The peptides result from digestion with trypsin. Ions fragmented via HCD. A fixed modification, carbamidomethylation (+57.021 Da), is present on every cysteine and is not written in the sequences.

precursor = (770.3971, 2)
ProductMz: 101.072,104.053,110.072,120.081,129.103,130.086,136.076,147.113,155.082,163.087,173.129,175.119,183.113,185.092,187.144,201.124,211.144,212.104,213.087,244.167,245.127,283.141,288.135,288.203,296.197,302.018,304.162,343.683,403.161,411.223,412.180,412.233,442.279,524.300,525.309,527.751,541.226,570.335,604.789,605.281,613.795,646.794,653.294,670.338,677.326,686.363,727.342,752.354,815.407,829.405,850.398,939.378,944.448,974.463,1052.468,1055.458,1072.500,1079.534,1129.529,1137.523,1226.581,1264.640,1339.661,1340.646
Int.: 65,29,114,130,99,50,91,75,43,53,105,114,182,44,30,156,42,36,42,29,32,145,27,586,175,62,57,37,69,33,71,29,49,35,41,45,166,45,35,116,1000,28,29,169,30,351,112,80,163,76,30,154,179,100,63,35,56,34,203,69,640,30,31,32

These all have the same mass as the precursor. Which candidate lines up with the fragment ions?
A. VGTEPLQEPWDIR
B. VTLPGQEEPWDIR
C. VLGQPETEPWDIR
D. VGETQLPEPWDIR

B fits best. Tally of matched b and y ions: 4 for A, 12 for B, 4 for C and 4 for D.

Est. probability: 99%
Marked peaks: 101.072 is Imm-Q, 155.082 is int. PG, 173.129 is a2, 175.119 is y1, 183.113 is b2-H2O, 201.124 is b2, 211.144 is int. LP, 283.141 is int. PGQ, 288.203 is y2, 296.197 is b3-H2O, 412.180 is int. PGQE, 527.751 is y8-H2O 2+, 541.226 is int. PGQEE, 604.789 is y10-H2O 2+, 605.281 is y10-NH3 2+, 613.795 is y10 2+, 670.338 is y11 2+, 686.363 is y5, 815.407 is y6, 944.448 is y7, 1072.500 is y8, 1129.529 is y9, 1226.581 is y10, 1339.661 is y11